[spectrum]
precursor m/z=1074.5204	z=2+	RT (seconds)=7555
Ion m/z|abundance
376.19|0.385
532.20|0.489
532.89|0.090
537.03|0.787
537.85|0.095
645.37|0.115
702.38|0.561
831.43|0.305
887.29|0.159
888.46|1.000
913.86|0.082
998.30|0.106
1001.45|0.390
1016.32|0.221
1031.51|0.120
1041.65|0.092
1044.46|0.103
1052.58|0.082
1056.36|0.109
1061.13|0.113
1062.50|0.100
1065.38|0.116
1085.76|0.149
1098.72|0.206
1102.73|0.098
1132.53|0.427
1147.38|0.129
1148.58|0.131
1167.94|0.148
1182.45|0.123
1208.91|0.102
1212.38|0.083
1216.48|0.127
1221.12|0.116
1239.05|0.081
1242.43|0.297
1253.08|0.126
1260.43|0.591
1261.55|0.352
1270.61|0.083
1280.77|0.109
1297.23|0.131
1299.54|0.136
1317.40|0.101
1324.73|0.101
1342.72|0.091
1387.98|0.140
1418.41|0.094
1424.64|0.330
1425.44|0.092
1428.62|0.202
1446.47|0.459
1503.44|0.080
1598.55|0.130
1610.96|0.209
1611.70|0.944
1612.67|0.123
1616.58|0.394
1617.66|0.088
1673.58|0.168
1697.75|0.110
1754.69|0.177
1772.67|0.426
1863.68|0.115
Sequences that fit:
- TGYESGEYEMLGEGLGVK(tmt), high, 99%
PTMs: a TMT 6/10/11-plex tag on K18 | Molecular formula: C91[13C]4H147N20[15N]O33S | Monoisotopic mass: 2147.0295 Da | Error: -1.5 ppm | Intensity explained: 56% | Protein's organism: Homo sapiens | Observed mass: 2147.026 Da | Residues the ladder does not order: T1-Y3, S5-E7
Peak assignments: y1 = 376.19, y3 = 532.20, y4 = 645.37, y5 = 702.38, y6 = 831.43, y7 = 888.46, y8 = 1001.45, y9 = 1132.53, y11 = 1424.64, y14 = 1697.75, y15(2+) = 913.86, b8 = 887.29, b9 = 1016.32, b10 = 1147.38, b11 = 1260.43, b12 = 1317.40, b13 = 1446.47, b14 = 1503.44, b15 = 1616.58, b16 = 1673.58, b17 = 1772.67, b9-18 = 998.30, b11-18 = 1242.43, b15-18 = 1598.55, b17-18 = 1754.69, precursor-18(2+) = 1065.38, b15 13C = 1617.66

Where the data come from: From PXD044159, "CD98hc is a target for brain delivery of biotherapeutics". Sample source (organism): Homo sapiens. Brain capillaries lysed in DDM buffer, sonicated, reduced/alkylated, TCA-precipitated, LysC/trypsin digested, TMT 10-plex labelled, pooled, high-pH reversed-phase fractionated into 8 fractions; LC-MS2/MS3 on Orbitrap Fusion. The digestion used trypsin. The measurements used Orbitrap Fusion as the mass spectrometer and CID for fragmentation. MS2 resolution: low (0.5 m/z tolerance).